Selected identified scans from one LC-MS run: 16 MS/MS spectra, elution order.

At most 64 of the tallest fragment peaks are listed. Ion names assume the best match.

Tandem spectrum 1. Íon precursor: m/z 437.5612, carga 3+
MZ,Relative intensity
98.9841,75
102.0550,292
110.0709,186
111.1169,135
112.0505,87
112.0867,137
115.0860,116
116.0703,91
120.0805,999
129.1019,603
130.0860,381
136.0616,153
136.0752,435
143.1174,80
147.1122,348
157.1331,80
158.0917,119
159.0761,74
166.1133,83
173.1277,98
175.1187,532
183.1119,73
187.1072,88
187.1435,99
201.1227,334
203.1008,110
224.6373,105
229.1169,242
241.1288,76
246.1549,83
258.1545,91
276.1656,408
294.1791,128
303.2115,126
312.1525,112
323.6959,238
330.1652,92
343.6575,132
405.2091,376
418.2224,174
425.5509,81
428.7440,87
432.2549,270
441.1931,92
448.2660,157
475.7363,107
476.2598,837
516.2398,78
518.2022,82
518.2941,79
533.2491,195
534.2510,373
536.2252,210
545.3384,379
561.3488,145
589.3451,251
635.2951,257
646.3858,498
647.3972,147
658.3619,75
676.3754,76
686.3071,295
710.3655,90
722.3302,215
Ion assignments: 175.1187 [y(1) +R], 276.1656 [y(2) +T], 405.2091 [y(3) +E], 534.2510 [y(4) +E], 635.2951 [y(5) +T], 722.3302 [y(6) +S], 258.1545 [b(2) +TR], 476.2598 [b(4) +FA], 589.3451 [b(5) +I], 676.3754 [b(6) +S], 158.0917 [y(1)-NH3], 516.2398 [y(4)-H2O], 241.1288 [b(2)-NH3], 658.3619 [b(6)-H2O], 448.2660 [a(4)], 561.3488 [a(5)], 102.0550 [E immonium], 112.0867 [R-NH3 immonium], 120.0805 [F immonium]
Peptide candidates:
1. TRFAISTEETR	very high, 99%
PTMs: none
Precursor mass error: -0.7 ppm
Taxon: Caulobacter vibrioides

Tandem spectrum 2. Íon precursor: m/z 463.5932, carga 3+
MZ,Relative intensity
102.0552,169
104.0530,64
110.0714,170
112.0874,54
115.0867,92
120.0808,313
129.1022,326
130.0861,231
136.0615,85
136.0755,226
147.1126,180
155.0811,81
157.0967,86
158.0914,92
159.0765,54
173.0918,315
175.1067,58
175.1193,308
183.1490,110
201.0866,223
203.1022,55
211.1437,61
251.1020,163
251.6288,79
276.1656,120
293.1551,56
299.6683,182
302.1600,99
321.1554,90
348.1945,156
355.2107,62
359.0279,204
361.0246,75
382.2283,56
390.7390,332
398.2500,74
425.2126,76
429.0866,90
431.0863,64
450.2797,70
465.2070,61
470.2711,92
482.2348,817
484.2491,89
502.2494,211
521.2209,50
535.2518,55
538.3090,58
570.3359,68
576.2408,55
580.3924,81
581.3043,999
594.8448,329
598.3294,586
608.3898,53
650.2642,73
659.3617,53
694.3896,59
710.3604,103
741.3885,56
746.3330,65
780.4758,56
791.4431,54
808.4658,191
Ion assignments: 175.1193 [y(1) +R], 425.2126 [y(3) +SY], 482.2348 [y(4) +G], 581.3043 [y(5) +V], 694.3896 [y(6) +L], 791.4431 [y(7) +P], 594.8448 [y(10) 2+ +IRQ], 659.3617 [y(11) 2+ +E], 201.0866 [b(2) +AE], 470.2711 [b(4) +IR], 598.3294 [b(5) +Q], 299.6683 [b(5) 2+], 348.1945 [b(6) 2+ +P], 808.4658 [b(7) +L], 158.0914 [y(1)-NH3], 321.1554 [y(2)-NH3], 465.2070 [y(4)-NH3], 173.0918 [a(2)], 570.3359 [a(5)], 780.4758 [a(7)], 129.1022 [internal VG-CO], 157.0967 [internal VG], 183.1490 [internal PL-CO], 211.1437 [internal PL], 251.1020 [internal SY], 398.2500 [internal IRQ], 102.0552 [E immonium], 112.0874 [R-NH3 immonium], 136.0755 [Y immonium]
Peptide candidates:
1. AEIRQPLVGSYR	very high, 99%
PTMs: none
Precursor mass error: +0.4 ppm
Taxon: Caulobacter vibrioides

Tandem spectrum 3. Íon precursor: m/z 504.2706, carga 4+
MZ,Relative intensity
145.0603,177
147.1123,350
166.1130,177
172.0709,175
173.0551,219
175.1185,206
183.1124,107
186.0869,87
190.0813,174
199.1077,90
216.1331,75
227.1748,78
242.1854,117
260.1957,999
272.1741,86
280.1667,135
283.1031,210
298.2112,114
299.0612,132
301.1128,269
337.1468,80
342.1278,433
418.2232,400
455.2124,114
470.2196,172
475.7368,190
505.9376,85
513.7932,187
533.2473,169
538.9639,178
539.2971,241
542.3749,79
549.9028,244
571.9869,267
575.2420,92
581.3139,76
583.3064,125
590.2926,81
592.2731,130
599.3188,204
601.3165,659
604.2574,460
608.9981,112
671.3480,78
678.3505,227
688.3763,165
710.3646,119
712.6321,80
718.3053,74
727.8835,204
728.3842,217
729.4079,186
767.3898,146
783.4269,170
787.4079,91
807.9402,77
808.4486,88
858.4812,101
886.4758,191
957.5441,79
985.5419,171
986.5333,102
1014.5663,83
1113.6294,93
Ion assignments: 147.1123 [y(1) +K], 260.1957 [y(2) +L], 601.3165 [y(5) +PED], 729.4079 [y(6) +K], 513.7932 [y(9) 2+ +PTV], 505.9376 [y(13) 3+], 807.9402 [y(14) 2+ +V], 538.9639 [y(14) 3+], 571.9869 [y(15) 3+ +V], 173.0551 [b(2) +DG], 301.1128 [b(3) +Q], 242.1854 [y(2)-H2O], 583.3064 [y(5)-H2O], 283.1031 [b(3)-H2O], 145.0603 [a(2)], 342.1278 [internal PED], 455.2124 [internal PEDL], 470.2196 [internal KPED], 539.2971 [y(14) 3+ isotope], 808.4486 [y(14) 2+ isotope]
Peptide candidates:
1. DGQVVDRFAPTVKPEDLK	very high, 99%
PTMs: none
Precursor mass error: +0.1 ppm
Taxon: Caulobacter vibrioides

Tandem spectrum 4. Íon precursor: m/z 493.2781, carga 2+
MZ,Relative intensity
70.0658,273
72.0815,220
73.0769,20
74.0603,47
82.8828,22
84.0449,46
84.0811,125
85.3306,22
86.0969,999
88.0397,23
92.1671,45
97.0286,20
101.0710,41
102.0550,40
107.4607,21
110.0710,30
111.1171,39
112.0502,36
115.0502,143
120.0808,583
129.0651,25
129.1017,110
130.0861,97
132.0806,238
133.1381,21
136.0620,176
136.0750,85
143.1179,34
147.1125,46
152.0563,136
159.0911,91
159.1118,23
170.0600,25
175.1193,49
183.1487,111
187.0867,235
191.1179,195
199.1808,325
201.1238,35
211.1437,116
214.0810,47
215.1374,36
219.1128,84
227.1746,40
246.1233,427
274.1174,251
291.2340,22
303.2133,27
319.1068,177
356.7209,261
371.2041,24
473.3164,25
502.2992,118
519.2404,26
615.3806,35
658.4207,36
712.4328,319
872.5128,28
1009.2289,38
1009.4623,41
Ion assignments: 147.1125 [y(1) +K], 502.2992 [y(5)], 615.3806 [y(6) +L], 712.4328 [y(7) +P], 356.7209 [y(7) 2+], 274.1174 [b(2) +SW], 129.1017 [y(1)-H2O], 130.0861 [y(1)-NH3], 371.2041 [y(4)-H2O], 246.1233 [a(2)], 115.0502 [internal GG], 183.1487 [internal PL-CO], 199.1808 [internal LI-CO], 211.1437 [internal PL], 227.1746 [internal LI], 70.0658 [P immonium], 84.0449 [Q-NH3 immonium], 84.0811 [K-NH3 immonium], 86.0969 [L/I immonium], 101.0710 [Q immonium], 159.0911 [W immonium]
Peptide candidates:
1. SWPLIQGGK	very high, 98%
PTMs: none
Precursor mass error: +2.4 ppm
Taxon: Caulobacter vibrioides

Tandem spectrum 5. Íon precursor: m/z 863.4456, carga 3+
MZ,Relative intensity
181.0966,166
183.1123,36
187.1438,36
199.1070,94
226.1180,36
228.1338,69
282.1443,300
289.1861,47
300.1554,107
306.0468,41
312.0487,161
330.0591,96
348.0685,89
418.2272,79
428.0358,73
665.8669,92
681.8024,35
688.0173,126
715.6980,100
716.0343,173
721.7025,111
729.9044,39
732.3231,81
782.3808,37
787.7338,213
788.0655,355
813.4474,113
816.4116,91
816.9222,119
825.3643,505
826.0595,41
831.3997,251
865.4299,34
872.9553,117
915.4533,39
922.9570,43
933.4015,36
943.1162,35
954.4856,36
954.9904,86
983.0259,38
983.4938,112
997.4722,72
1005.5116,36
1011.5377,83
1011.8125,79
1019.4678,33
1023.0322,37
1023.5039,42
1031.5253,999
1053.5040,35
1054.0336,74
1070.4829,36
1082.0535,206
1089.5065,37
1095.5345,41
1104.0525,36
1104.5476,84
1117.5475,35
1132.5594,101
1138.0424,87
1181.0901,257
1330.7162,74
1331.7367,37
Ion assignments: 289.1861 [y(3) +AAK], 418.2272 [y(4) +E], 1330.7162 [y(12)], 665.8669 [y(12) 2+], 816.4116 [y(15) 2+ +GED], 872.9553 [y(16) 2+ +L], 954.4856 [y(17) 2+ +Y], 1031.5253 [y(19) 2+ +PG], 1082.0535 [y(20) 2+ +T], 1132.5594 [y(21) 2+ +T], 1181.0901 [y(22) 2+ +P], 787.7338 [y(22) 3+], 228.1338 [b(3) +AGV], 282.1443 [internal PTT-H2O], 300.1554 [internal PTT], 788.0655 [y(22) 3+ isotope]
Peptide candidates:
1. AGVPTTPGYLGEDQSVERLTVEAAK	high, 90%
PTMs: none
Precursor mass error: +0.8 ppm
Taxon: Caulobacter vibrioides

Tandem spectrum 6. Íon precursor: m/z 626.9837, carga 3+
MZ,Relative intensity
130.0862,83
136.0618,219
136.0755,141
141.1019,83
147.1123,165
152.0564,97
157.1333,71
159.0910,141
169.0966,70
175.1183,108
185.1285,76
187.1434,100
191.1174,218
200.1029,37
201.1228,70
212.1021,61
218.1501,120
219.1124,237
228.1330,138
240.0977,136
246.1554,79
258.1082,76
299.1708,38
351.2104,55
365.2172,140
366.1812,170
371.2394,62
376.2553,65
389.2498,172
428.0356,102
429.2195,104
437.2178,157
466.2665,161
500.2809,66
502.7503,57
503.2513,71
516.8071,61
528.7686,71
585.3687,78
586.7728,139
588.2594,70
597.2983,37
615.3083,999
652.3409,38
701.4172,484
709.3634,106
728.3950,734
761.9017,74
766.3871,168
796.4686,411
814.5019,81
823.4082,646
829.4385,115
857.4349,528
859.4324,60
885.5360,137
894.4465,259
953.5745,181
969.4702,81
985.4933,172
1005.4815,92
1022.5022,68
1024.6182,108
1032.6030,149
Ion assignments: 147.1123 [y(1) +K], 218.1501 [y(2) +A], 365.2172 [y(3) +F], 466.2665 [y(4) +T], 652.3409 [y(5) +W], 709.3634 [y(6) +G], 766.3871 [y(7) +G], 823.4082 [y(8) +G], 894.4465 [y(9) +A], 1022.5022 [y(10) +Q], 371.2394 [b(3) +RTI], 500.2809 [b(4) +E], 615.3083 [b(5) +D], 728.3950 [b(6) +I], 857.4349 [b(7) +E], 429.2195 [b(7) 2+], 985.4933 [b(8) +Q], 528.7686 [b(9) 2+ +A], 130.0862 [y(1)-NH3], 201.1228 [y(2)-NH3], 1005.4815 [y(10)-NH3], 502.7503 [y(10)-H2O 2+], 597.2983 [b(5)-H2O], 829.4385 [a(7)], 191.1174 [internal FA-CO], 200.1029 [internal QA], 219.1124 [internal FA], 240.0977 [internal EQ-H2O], 258.1082 [internal EQ], 159.0910 [W immonium], 503.2513 [y(10)-H2O 2+ isotope]
Peptide candidates:
1. RTIEDIEQAGGGWTFAK	very high, 99%
PTMs: none
Precursor mass error: +1.1 ppm
Taxon: Caulobacter vibrioides

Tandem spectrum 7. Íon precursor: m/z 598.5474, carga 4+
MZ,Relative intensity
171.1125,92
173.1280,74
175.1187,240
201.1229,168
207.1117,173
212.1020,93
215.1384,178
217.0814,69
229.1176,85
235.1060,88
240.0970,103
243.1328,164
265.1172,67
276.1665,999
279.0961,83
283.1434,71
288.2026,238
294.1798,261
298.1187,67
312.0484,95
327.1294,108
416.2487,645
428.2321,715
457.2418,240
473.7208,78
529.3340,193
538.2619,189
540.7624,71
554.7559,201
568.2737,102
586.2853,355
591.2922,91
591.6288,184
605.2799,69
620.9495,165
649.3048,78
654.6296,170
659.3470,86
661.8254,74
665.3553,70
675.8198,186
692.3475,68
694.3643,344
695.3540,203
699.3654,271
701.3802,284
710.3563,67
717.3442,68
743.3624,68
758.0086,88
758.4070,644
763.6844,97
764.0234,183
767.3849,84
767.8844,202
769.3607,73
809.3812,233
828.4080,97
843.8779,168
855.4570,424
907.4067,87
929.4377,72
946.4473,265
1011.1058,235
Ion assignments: 416.2487 [y(4)], 529.3340 [y(5) +L], 701.3802 [y(7) +GD], 758.4070 [y(8) +G], 855.4570 [y(9) +P], 428.2321 [y(9) 2+], 717.3442 [b(6)], 554.7559 [b(9) 2+ +IDY], 675.8198 [b(11) 2+ +IE], 212.1020 [internal PGG], 327.1294 [internal PGGD]
Peptide candidates:
1. MREDGKIDYIEWPGGDLPATK	high, 90%
PTMs: none
Precursor mass error: +1.2 ppm
Taxon: Caulobacter vibrioides

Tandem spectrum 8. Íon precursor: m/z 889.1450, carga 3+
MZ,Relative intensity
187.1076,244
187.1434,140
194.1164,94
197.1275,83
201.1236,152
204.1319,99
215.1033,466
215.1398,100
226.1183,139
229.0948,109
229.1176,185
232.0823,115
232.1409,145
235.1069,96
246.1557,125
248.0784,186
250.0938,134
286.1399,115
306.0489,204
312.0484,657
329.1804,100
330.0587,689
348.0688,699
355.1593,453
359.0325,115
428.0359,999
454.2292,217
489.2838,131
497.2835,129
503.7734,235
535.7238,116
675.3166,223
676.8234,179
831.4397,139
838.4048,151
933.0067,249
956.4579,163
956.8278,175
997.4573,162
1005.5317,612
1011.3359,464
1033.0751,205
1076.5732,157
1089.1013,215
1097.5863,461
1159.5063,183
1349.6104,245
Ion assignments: 1005.5317 [y(8)], 1076.5732 [y(9) +A], 933.0067 [y(16) 2+], 1033.0751 [y(18) 2+ +VT], 1097.5863 [y(19) 2+ +E], 215.1033 [b(2) +DV], 286.1399 [b(3) +A], 1089.1013 [y(19)-NH3 2+], 355.1593 [b(4)-H2O], 454.2292 [b(5)-H2O], 187.1076 [a(2)]
Peptide candidates:
1. DVASVEVTPQHLTLVAPEAYERLK	high, 90%
PTMs: none
Precursor mass error: +0.3 ppm
Taxon: Caulobacter vibrioides

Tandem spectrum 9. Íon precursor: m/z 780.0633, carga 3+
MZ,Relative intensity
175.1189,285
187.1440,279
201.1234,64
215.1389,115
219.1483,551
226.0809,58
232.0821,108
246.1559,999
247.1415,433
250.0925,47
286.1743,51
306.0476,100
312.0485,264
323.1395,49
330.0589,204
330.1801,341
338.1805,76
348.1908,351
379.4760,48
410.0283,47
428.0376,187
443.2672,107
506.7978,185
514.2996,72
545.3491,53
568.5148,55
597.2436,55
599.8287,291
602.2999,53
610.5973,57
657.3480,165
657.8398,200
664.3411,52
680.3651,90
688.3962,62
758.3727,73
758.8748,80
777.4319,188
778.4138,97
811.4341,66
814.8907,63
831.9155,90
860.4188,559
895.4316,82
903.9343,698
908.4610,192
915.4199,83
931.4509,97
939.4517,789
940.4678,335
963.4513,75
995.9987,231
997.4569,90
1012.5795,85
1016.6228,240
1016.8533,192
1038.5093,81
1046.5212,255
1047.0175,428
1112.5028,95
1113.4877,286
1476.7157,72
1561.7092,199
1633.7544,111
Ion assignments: 175.1189 [y(1) +R], 246.1559 [y(2) +A], 1012.5795 [y(9)], 506.7978 [y(9) 2+], 599.8287 [y(11) 2+ +AD], 657.3480 [y(12) 2+ +D], 758.3727 [y(14) 2+ +SD], 831.9155 [y(15) 2+ +F], 860.4188 [y(16) 2+ +G], 903.9343 [y(17) 2+ +S], 939.4517 [y(18) 2+ +A], 995.9987 [y(19) 2+ +L], 1046.5212 [y(20) 2+ +T], 247.1415 [b(2) +FV], 348.1908 [b(3) +T], 1047.0175 [b(20) 2+], 811.4341 [y(7)-NH3], 895.4316 [y(17)-NH3 2+], 330.1801 [b(3)-H2O], 443.2672 [b(4)-H2O], 514.2996 [b(5)-H2O], 1038.5093 [b(20)-NH3 2+], 219.1483 [a(2)], 187.1440 [internal TL-CO], 201.1234 [internal VT], 215.1389 [internal TL], 286.1743 [internal TLA], 758.8748 [y(14) 2+ isotope]
Peptide candidates:
1. FVTLASGFSDDADALPIRTDAR	very high, 99%
PTMs: none
Precursor mass error: +3.4 ppm
Taxon: Caulobacter vibrioides

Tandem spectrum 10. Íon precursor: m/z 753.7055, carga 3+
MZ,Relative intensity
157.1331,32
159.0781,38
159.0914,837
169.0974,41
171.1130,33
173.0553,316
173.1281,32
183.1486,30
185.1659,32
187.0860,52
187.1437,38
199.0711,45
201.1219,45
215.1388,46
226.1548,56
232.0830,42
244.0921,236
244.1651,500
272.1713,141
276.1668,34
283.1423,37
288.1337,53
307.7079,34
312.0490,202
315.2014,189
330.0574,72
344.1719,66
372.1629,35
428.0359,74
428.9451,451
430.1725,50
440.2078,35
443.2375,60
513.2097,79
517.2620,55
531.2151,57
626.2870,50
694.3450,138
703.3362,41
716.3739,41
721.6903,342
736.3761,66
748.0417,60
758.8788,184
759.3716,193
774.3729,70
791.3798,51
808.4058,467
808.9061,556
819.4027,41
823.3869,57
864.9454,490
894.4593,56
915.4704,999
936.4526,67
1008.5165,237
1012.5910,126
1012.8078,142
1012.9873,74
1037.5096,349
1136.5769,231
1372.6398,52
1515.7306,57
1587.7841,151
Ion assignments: 244.1651 [y(2) +PK], 315.2014 [y(3) +A], 517.2620 [y(5) +SD], 703.3362 [y(6) +W], 774.3729 [y(7) +A], 694.3450 [y(12) 2+], 758.8788 [y(13) 2+ +E], 808.4058 [y(14) 2+ +V], 864.9454 [y(15) 2+ +I], 915.4704 [y(16) 2+ +T], 1008.5165 [y(17) 2+ +W], 173.0553 [b(2) +DG], 244.0921 [b(3) +A], 430.1725 [b(4) +W], 531.2151 [b(5) +T], 1372.6398 [b(12)], 226.1548 [y(2)-H2O], 513.2097 [b(5)-H2O], 626.2870 [b(6)-H2O], 748.0417 [precursor-NH3 3+], 169.0974 [internal AP], 187.1437 [internal TI-CO], 215.1388 [internal TI], 288.1337 [internal WT], 159.0914 [W immonium], 808.9061 [y(14) 2+ isotope]
Peptide candidates:
1. DGAWTIVETQRDIAWSDAPK	very high, 99%
PTMs: none
Precursor mass error: -0.9 ppm
Taxon: Caulobacter vibrioides
Probably mixed in: GAGWVTAEYGMLPR (2+, m/z 754.37): 272.1713 [y(2)], 372.1629 [b(4)], 736.3761 [y(6)], 936.4526 [y(8)], 1037.5096 [y(9)], 1136.5769 [y(10)]

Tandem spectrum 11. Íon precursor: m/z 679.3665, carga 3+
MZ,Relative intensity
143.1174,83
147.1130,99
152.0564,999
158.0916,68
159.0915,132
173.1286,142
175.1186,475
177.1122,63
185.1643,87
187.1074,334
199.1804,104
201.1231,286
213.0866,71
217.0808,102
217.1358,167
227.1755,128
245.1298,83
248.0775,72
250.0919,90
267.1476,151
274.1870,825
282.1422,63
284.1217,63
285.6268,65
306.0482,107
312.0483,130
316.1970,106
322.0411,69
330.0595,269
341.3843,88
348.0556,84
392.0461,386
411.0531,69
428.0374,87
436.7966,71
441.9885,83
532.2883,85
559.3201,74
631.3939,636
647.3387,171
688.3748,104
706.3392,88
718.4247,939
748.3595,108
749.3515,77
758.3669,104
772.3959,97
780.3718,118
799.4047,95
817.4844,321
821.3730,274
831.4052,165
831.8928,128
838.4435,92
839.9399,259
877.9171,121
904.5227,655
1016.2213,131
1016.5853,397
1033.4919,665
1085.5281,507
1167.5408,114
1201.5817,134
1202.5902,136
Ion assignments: 175.1186 [y(1) +R], 631.3939 [y(5)], 316.1970 [y(5) 2+], 718.4247 [y(6) +S], 817.4844 [y(7) +V], 904.5227 [y(8) +S], 532.2883 [b(4)], 688.3748 [b(6) +GV], 1033.4919 [b(9) +ETD], 158.0916 [y(1)-NH3], 799.4047 [b(7)-H2O], 1201.5817 [b(11)-H2O], 201.1231 [a(2)], 1202.5902 [b(11)-H2O isotope]
Peptide candidates:
1. EVFRGVETDVSVSPFVLR	high, 90%
PTMs: none
Precursor mass error: +1.9 ppm
Taxon: Caulobacter vibrioides

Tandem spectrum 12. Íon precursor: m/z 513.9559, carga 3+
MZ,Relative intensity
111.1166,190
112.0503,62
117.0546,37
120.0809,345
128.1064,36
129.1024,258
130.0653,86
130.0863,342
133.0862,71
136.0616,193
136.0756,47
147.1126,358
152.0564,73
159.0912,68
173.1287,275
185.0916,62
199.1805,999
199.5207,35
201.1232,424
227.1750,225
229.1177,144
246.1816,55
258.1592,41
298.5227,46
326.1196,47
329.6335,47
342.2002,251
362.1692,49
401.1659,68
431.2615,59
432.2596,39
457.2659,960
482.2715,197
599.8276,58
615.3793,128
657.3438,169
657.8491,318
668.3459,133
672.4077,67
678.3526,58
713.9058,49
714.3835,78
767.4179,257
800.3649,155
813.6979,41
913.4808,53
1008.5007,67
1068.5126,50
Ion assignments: 147.1126 [y(1) +K], 246.1816 [y(2) +V], 432.2596 [y(3) +W], 457.2659 [y(7) 2+], 599.8276 [y(10) 2+ +LGD], 657.3438 [y(11) 2+ +D], 227.1750 [b(2) +LL], 342.2002 [b(3) +D], 129.1024 [y(1)-H2O], 130.0863 [y(1)-NH3], 199.1805 [a(2)], 201.1232 [internal LD-CO], 229.1177 [internal LD], 401.1659 [internal DLGD], 482.2715 [internal DPRI], 668.3459 [internal PRIDW], 767.4179 [internal PRIDWV], 159.0912 [W immonium]
Peptide candidates:
1. LLDLGDPRIDWVK	very high, 99%
PTMs: none
Precursor mass error: +0.1 ppm
Taxon: Caulobacter vibrioides

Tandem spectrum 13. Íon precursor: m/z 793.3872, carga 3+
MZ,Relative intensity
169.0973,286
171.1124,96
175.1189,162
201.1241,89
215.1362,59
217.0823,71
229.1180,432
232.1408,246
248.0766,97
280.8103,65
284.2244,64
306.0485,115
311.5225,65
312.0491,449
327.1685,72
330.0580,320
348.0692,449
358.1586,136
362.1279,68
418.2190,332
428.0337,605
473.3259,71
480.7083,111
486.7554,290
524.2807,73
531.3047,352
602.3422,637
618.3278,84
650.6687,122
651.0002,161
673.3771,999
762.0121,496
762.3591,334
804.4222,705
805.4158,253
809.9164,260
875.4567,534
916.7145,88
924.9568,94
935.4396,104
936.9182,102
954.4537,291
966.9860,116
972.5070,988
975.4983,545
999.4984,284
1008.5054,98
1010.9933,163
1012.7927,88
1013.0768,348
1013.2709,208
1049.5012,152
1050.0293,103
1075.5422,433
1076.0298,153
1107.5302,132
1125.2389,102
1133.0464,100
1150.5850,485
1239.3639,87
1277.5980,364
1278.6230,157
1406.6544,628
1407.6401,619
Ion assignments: 175.1189 [y(1) +R], 418.2190 [y(3) +GW], 531.3047 [y(4) +I], 602.3422 [y(5) +A], 673.3771 [y(6) +A], 804.4222 [y(7) +M], 875.4567 [y(8) +A], 972.5070 [y(9) +P], 486.7554 [y(9) 2+], 954.4537 [y(17) 2+], 1010.9933 [y(18) 2+ +L], 1133.0464 [y(20) 2+ +DE], 229.1180 [b(2) +LD], 358.1586 [b(3) +E], 1075.5422 [b(9)], 1277.5980 [b(11) +SD], 1406.6544 [b(12) +E], 201.1241 [a(2)], 169.0973 [internal PA], 171.1124 [internal IG]
Peptide candidates:
1. LDELTERAFSDEPAMAAIGWR	very high, 99%
PTMs: none
Precursor mass error: +1.1 ppm
Taxon: Caulobacter vibrioides

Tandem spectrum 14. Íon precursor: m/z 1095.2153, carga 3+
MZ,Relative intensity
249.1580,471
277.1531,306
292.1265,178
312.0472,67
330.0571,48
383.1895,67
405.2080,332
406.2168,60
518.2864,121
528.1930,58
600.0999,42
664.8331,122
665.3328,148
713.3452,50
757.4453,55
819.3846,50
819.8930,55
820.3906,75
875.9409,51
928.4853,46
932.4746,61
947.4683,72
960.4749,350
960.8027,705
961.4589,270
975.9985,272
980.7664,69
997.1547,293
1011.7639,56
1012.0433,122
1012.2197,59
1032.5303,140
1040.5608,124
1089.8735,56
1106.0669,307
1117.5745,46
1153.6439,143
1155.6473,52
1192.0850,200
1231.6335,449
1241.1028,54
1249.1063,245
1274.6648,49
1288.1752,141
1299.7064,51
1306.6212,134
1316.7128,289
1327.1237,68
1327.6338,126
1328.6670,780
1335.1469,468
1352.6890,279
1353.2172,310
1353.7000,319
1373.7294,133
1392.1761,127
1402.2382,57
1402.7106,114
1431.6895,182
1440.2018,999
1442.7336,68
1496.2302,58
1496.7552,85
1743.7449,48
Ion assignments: 819.3846 [y(13) 2+], 875.9409 [y(14) 2+ +I], 932.4746 [y(15) 2+ +L], 975.9985 [y(16) 2+ +S], 1032.5303 [y(17) 2+ +I], 1106.0669 [y(18) 2+ +F], 1192.0850 [y(20) 2+ +GD], 1249.1063 [y(21) 2+ +N], 1306.6212 [y(22) 2+ +D], 1335.1469 [y(23) 2+ +G], 1440.2018 [y(25) 2+ +PI], 960.4749 [y(25) 3+], 277.1531 [b(2) +IY], 405.2080 [b(3) +Q], 1431.6895 [y(25)-NH3 2+], 249.1580 [a(2)], 383.1895 [internal PIGD], 819.8930 [y(13) 2+ isotope], 820.3906 [y(13) 2+ 2nd isotope], 960.8027 [y(25) 3+ isotope]
Peptide candidates:
1. IYQPIGDNGDFISLIANYNQNRNNFINR	high, 90%
PTMs: none
Precursor mass error: +2.1 ppm
Taxon: Caulobacter vibrioides

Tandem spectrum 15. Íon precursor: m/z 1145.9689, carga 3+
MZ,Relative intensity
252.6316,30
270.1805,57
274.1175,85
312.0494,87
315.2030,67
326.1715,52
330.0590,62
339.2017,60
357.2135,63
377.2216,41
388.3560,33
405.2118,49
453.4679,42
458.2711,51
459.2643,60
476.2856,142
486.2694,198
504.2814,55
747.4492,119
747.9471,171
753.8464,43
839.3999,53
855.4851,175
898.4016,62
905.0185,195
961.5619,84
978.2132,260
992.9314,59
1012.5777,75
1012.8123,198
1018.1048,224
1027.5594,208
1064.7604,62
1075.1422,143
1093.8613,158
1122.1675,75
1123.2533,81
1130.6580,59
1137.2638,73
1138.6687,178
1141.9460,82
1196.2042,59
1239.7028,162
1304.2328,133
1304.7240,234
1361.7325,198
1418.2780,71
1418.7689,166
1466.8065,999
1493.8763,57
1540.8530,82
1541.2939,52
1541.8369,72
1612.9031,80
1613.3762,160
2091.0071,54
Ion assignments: 1493.8763 [y(13)], 747.4492 [y(13) 2+], 855.4851 [y(15) 2+ +TD], 905.0185 [y(16) 2+ +V], 961.5619 [y(17) 2+ +L], 1018.1048 [y(18) 2+ +L], 1138.6687 [y(20) 2+ +QI], 1239.7028 [y(22) 2+ +SD], 1304.2328 [y(23) 2+ +E], 1361.7325 [y(24) 2+ +D], 1418.2780 [y(25) 2+ +I], 1466.8065 [y(26) 2+ +P], 270.1805 [b(3) +LVG], 357.2135 [b(4) +S], 504.2814 [b(5) +F], 339.2017 [b(4)-H2O], 486.2694 [b(5)-H2O], 476.2856 [a(5)], 326.1715 [internal PID], 747.9471 [y(13) 2+ isotope], 1304.7240 [y(23) 2+ isotope], 1418.7689 [y(25) 2+ isotope]
Peptide candidates:
1. LVGSFPIDESDQILLVTDQGQLIRVPVSQIR	high, 90%
PTMs: none
Precursor mass error: +2.2 ppm
Taxon: Caulobacter vibrioides

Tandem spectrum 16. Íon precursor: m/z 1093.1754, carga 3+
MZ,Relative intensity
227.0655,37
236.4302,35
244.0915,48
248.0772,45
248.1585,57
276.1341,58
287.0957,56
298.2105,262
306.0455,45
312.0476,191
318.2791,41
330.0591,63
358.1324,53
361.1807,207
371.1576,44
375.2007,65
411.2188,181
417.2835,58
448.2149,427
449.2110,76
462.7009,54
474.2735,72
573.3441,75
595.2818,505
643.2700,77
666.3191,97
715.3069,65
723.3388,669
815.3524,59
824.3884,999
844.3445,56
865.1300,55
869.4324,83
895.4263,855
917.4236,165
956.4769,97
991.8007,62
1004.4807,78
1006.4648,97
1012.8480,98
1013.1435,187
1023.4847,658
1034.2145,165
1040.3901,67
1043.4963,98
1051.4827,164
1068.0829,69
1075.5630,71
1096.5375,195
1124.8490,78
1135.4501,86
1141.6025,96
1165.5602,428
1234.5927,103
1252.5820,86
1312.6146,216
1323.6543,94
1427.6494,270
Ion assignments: 361.1807 [y(3) +GER], 448.2149 [y(4) +S], 595.2818 [y(5) +F], 666.3191 [y(6) +A], 723.3388 [y(7) +G], 824.3884 [y(8) +T], 895.4263 [y(9) +A], 1023.4847 [y(10) +Q], 1165.5602 [y(12) +AA], 1312.6146 [y(13) +F], 1427.6494 [y(14) +D], 298.2105 [b(3) +VVV], 573.3441 [b(5) +FQ], 917.4236 [b(9)], 1252.5820 [b(12) +SFT], 1006.4648 [y(10)-NH3], 244.0915 [internal QD], 276.1341 [internal FQ], 287.0957 [internal GND], 358.1324 [internal QGDG], 375.2007 [internal VFQ], 474.2735 [internal VVFQ]
Peptide candidates:
1. VVVFQGDGDSFTAGNDLQDFAAQATGAFSGER	very high, 99%
PTMs: none
Precursor mass error: +2.6 ppm
Taxon: Caulobacter vibrioides

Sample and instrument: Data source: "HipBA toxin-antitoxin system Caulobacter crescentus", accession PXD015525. Taxon: Caulobacter vibrioides NA1000. Cells lysed by pressure disruption, TCA/acetone protein precipitation, Lys-C/trypsin digestion, SCX fractionation, Fe-IMAC phosphopeptide enrichment; nano-LC C18 reversed phase, Q Exactive data-dependent MS/MS, positive mode. Recorded for this sample: strain: NA1000; material: cells; genotype: wild type; time: exponential phase; medium: PYE; extract: SCX fraction, IMAC phosphopeptide enrichment. Proteolysis was carried out with trypsin. Fragment spectra were generated by HCD and measured on Q Exactive.